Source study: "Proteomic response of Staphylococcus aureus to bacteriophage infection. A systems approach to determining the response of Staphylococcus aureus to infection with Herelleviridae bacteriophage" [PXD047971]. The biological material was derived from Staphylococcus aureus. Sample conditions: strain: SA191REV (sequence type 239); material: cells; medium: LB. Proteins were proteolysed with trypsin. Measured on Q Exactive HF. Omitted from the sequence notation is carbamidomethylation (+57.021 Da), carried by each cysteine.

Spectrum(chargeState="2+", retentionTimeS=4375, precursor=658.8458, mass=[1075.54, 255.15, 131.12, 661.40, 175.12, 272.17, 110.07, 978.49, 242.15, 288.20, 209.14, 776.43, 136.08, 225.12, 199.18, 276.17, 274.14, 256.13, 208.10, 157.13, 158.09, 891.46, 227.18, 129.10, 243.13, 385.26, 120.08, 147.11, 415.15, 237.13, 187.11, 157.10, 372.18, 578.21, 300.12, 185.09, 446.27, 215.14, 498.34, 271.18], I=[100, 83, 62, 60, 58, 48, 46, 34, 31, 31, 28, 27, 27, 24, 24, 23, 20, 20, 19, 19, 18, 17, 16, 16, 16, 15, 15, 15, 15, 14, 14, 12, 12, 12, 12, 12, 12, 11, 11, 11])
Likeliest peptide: IQPSDDYLLPR (prob. 99%)
Mods: none | Elemental formula: C59H93N15O19 | Monoisotopic mass: 1315.6772 Da | Precursor neutral mass: 1315.677 Da | Cleavage: one end was not made by the enzyme | Order taken from the database: I1-Q2
Labelled peaks: 136.08 imm. Y | 157.10 internal-PS-CO | 158.09 y1-NH3 | 175.12 y1 | 185.09 internal-PS | 199.18 internal-LL-CO | 225.12 b2-NH3 | 227.18 internal-LL | 242.15 b2 | 255.15 y2-NH3 | 272.17 y2 | 300.12 internal-PSD | 385.26 y3 | 415.15 internal-PSDD | 498.34 y4 | 578.21 internal-PSDDY | 661.40 y5 | 776.43 y6 | 891.46 y7 | 978.49 y8 | 1075.54 y9